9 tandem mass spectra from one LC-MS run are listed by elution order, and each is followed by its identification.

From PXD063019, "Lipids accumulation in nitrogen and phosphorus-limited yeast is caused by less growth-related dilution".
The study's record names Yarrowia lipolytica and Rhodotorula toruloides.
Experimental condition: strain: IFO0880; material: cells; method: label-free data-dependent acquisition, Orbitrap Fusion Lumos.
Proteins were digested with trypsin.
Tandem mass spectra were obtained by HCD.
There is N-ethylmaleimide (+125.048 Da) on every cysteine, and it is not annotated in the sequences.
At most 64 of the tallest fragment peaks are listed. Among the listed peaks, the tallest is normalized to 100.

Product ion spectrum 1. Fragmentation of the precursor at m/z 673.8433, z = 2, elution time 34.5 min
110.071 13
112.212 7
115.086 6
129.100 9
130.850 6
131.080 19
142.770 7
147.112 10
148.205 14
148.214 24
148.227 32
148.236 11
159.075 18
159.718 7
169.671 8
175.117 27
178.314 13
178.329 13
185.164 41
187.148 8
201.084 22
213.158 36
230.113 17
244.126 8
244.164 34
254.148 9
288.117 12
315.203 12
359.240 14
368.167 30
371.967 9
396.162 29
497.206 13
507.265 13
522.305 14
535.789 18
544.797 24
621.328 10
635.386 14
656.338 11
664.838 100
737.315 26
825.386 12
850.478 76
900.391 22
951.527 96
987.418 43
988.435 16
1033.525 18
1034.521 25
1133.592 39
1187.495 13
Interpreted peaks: 110.071 imm(H), 175.117 y_1, 359.240 y_3, 368.167 a_5, 396.162 b_5, 497.206 b_6, 522.305 y_4, 535.789 y_9-H2O++, 544.797 y_9++, 621.328 y_12-H2O++, 635.386 y_5, 664.838 parent-H2O++, 825.386 b_9, 850.478 y_7, 951.527 y_8, 988.435 b_10
Likeliest peptide: SGGGHTSQLYALR (prob. 0.99)

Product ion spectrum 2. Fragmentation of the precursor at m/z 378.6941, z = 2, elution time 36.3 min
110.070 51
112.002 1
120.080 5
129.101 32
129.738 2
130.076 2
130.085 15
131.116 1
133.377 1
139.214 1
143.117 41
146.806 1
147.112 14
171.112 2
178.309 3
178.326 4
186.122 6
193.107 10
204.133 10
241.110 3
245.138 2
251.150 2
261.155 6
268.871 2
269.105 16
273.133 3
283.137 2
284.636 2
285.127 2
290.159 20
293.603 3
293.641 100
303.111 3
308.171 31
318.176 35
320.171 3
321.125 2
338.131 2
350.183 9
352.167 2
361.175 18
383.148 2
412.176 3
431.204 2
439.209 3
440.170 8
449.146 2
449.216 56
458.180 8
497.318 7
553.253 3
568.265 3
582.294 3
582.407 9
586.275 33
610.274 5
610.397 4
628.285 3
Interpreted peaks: 110.070 imm(H), 129.101 y_1-H2O, 130.085 y_1-NH3, 143.117 a_2, 147.112 y_1, 171.112 b_2, 186.122 y_2-H2O, 204.133 y_2, 241.110 internal-HM-CO, 251.150 internal-LH, 261.155 y_3, 269.105 internal-HM, 285.127 y_6-NH3++, 290.159 b_3-H2O, 293.641 y_6++, 303.111 internal-MGGG, 308.171 b_3, 318.176 y_4, 350.183 y_7++, 383.148 internal-HMGG, 439.209 b_4, 449.216 y_5, 553.253 b_6, 586.275 y_6, 610.274 b_7
Likeliest peptide: GLHMGGGK (prob. 0.99)

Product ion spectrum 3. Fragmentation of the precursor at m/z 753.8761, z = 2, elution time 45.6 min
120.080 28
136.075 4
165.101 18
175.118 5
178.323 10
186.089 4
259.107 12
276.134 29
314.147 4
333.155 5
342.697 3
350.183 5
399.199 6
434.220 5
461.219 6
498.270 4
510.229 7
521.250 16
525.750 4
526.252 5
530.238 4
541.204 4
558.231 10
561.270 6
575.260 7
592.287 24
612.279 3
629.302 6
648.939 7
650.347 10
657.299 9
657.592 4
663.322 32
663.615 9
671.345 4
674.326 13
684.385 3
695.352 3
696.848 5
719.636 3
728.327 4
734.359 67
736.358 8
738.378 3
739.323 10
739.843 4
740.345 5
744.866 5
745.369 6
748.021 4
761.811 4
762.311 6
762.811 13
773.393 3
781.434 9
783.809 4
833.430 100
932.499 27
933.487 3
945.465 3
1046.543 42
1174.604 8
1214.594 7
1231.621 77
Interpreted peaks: 120.080 imm(F), 175.118 y_1, 186.089 internal-QG, 259.107 b_2-NH3, 276.134 b_2, 314.147 internal-QGQ, 333.155 b_3, 399.199 internal-GQNV, 434.220 y_3, 461.219 b_4, 521.250 y_4, 558.231 b_5-NH3, 575.260 b_5, 592.287 y_5, 657.299 b_6-NH3, 663.322 y_6, 671.345 y_13-H2O++, 674.326 b_6, 734.359 y_7, 744.866 parent-H2O++, 745.369 parent-NH3++, 773.393 b_7, 833.430 y_8, 932.499 y_9, 1046.543 y_10, 1174.604 y_11, 1214.594 y_12-NH3, 1231.621 y_12
Likeliest peptide: FQGQNVVAAASMQR (prob. 0.99)

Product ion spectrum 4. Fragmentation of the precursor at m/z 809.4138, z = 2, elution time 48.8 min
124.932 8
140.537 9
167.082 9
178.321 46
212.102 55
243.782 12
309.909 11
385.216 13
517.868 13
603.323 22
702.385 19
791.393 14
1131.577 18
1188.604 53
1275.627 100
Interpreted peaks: 212.102 b_3-H2O, 385.216 y_3, 603.323 y_5, 702.385 y_6, 1131.577 y_10, 1188.604 y_11, 1275.627 y_12
Likeliest peptide: ASALSGSDNIVAFHTK (prob. 0.90)

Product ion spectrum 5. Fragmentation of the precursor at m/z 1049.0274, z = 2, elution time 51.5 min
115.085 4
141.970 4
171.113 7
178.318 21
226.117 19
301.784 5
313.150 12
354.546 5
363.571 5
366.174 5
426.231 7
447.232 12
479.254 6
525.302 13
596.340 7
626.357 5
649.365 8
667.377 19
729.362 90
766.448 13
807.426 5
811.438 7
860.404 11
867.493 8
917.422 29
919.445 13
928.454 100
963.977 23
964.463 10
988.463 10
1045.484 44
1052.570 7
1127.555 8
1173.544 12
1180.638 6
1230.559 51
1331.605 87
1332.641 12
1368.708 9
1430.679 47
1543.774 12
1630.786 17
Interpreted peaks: 171.113 b_2, 226.117 internal-PQ, 313.150 internal-PQS, 426.231 internal-PQSL, 447.232 y_5, 525.302 internal-PQSLV, 649.365 b_7-H2O, 667.377 b_7, 729.362 y_8, 766.448 b_8, 860.404 y_9, 867.493 b_9, 917.422 y_10, 919.445 y_20-H2O++, 928.454 y_20++, 963.977 y_21++, 988.463 y_11, 1045.484 y_12, 1052.570 b_11, 1173.544 y_13, 1180.638 b_13, 1230.559 y_14, 1331.605 y_15, 1368.708 b_15, 1430.679 y_16, 1543.774 y_17, 1630.786 y_18
Likeliest peptide: AVAPQSLVTGQGAGMPGQGSGAR (prob. 0.99)

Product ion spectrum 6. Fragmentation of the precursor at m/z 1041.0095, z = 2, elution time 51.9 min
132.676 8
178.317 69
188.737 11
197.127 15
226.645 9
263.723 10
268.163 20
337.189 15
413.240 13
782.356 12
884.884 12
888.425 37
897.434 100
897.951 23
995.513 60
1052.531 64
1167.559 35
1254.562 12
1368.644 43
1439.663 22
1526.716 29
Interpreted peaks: 197.127 internal-PV, 268.163 internal-PVA, 888.425 y_19-H2O++, 897.434 y_19++, 995.513 y_9, 1052.531 y_10, 1167.559 y_11, 1368.644 y_14, 1439.663 y_15, 1526.716 y_16
Likeliest peptide: SSIPVASAGGSN[+0.9840]GPPPTADELR (prob. 0.90)

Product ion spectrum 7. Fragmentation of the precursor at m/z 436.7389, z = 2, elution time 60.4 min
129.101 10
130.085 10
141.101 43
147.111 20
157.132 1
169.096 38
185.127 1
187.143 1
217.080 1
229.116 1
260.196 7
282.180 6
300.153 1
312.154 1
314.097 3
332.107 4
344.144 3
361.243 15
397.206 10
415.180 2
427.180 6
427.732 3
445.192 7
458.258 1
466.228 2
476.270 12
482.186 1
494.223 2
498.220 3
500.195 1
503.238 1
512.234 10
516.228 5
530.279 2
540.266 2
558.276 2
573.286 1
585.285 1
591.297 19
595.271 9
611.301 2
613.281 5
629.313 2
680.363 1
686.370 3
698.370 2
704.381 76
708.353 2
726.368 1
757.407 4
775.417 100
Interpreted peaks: 129.101 y_1-H2O, 130.085 y_1-NH3, 141.101 a_2, 147.111 y_1, 157.132 internal-AL-CO, 169.096 b_2, 185.127 internal-AL, 217.080 internal-DT, 229.116 internal-LD, 260.196 y_2, 282.180 b_3, 300.153 internal-ALD, 314.097 internal-DDT-H2O, 332.107 internal-DDT, 344.144 internal-LDD, 361.243 y_3, 397.206 b_4, 415.180 internal-ALDD, 427.732 parent-H2O++, 445.192 internal-LDDT, 458.258 y_4-H2O, 476.270 y_4, 494.223 b_5-H2O, 512.234 b_5, 573.286 y_5-H2O, 585.285 a_6, 591.297 y_5, 595.271 b_6-H2O, 613.281 b_6, 686.370 y_6-H2O, 698.370 a_7, 704.381 y_6, 708.353 b_7-H2O, 726.368 b_7, 757.407 y_7-H2O, 775.417 y_7
Likeliest peptide: PALDDTLK (prob. 0.99)

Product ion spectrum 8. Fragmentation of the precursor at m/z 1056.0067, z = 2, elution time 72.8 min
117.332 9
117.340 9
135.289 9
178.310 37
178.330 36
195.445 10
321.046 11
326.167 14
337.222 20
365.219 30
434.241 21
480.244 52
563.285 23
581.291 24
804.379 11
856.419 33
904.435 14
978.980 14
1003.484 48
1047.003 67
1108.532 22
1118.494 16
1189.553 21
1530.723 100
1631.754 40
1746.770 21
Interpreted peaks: 337.222 a_4, 365.219 b_4, 480.244 b_5, 563.285 b_6-H2O, 581.291 b_6, 856.419 y_8, 978.980 y_18++, 1003.484 y_9, 1047.003 parent-H2O++, 1108.532 b_11, 1118.494 y_10, 1189.553 y_11, 1530.723 y_14, 1631.754 y_15, 1746.770 y_16
Likeliest peptide: PGPIDTPMLADFPSEGHTTK (prob. 0.90)

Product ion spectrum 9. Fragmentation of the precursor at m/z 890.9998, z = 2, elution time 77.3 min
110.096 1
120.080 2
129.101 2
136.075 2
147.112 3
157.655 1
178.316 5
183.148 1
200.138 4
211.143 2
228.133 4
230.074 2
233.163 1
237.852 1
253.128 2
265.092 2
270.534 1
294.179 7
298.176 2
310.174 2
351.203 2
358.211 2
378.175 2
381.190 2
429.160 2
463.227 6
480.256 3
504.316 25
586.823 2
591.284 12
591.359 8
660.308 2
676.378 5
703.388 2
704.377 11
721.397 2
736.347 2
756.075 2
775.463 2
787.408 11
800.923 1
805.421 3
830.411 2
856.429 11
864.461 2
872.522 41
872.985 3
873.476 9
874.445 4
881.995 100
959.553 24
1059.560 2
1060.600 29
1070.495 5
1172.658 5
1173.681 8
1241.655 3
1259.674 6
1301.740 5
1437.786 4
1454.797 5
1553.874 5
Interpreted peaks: 120.080 imm(F), 129.101 y_1-H2O, 147.112 y_1, 183.148 internal-PL-CO, 200.138 a_2, 211.143 internal-PL, 228.133 b_2, 253.128 internal-VH[+15.9949], 294.179 y_2, 298.176 internal-LSP, 310.174 b_3-NH3, 358.211 internal-PLF, 381.190 internal-VH[+15.9949]Q, 463.227 b_4-NH3, 480.256 b_4, 504.316 y_4, 586.823 b_11-H2O++, 591.284 b_5-NH3, 703.388 b_6-H2O, 704.377 b_6-NH3, 721.397 b_6, 775.463 y_7, 805.421 b_7-NH3, 872.522 y_8, 881.995 parent-H2O++, 959.553 y_9, 1059.560 b_10-H2O, 1060.600 y_10, 1173.681 y_11, 1259.674 b_12-H2O, 1301.740 y_12, 1454.797 y_13, 1553.874 y_14
Likeliest peptide: QVVH[+15.9949]QLTSPALSPLFK (prob. 0.90)